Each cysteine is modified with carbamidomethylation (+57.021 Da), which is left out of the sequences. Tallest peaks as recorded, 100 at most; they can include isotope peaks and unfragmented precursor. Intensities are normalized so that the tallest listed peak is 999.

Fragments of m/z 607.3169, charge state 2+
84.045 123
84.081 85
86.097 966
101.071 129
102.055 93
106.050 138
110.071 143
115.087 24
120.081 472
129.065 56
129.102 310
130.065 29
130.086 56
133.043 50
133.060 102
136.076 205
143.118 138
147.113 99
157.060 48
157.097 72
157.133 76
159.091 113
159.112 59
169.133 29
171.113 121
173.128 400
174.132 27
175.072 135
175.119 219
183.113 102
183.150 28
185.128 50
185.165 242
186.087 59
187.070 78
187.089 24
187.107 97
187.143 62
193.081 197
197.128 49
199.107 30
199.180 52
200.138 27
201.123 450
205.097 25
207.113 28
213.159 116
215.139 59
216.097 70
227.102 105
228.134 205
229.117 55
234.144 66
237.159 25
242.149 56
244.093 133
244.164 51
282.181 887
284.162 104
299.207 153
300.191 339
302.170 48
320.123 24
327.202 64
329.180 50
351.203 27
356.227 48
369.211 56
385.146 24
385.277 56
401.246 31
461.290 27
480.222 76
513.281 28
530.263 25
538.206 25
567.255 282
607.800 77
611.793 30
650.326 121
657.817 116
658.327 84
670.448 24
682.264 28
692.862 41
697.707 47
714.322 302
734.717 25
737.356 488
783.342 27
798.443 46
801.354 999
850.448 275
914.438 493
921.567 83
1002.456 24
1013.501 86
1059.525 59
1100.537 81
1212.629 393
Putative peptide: LSVISFSSM[+15.9949]AR, near certain, 99%
Share of listed intensity explained: 56% | Backbone bonds with an ion: 8 of 10 | Order not shown by the fragments: S8-A10
Peak assignments: L/I immonium at 86.097, F immonium at 120.081, internal SS-H2O at 157.060, internal SV-CO at 159.112, a2 at 173.128, a2 isotope at 174.132, internal SS at 175.072, y1 at 175.119, b2-H2O at 183.113, internal VI-CO at 185.165, internal SV at 187.107, b2 at 201.123, internal VI at 213.159, b3-H2O at 282.181, b3 at 300.191, y4 at 480.222, y5 at 567.255, y6-CH4SO at 650.326, y6 at 714.322, y7-CH4SO at 737.356, y7-H2O at 783.342, y7 at 801.354, y8 at 914.438, y9 at 1013.501, y10 at 1100.537

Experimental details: Organism(s): Arabidopsis thaliana. Recorded for this sample: strain: Col-0; material: root; treatment: biotin 150 µM, 1 h; extract: streptavidin pull-down of biotinylated proteins. Cleavage enzyme: trypsin. MS/MS acquired on Q Exactive HF. Fragment m/z values are singly charged equivalents where a charge could be assigned, and as recorded otherwise.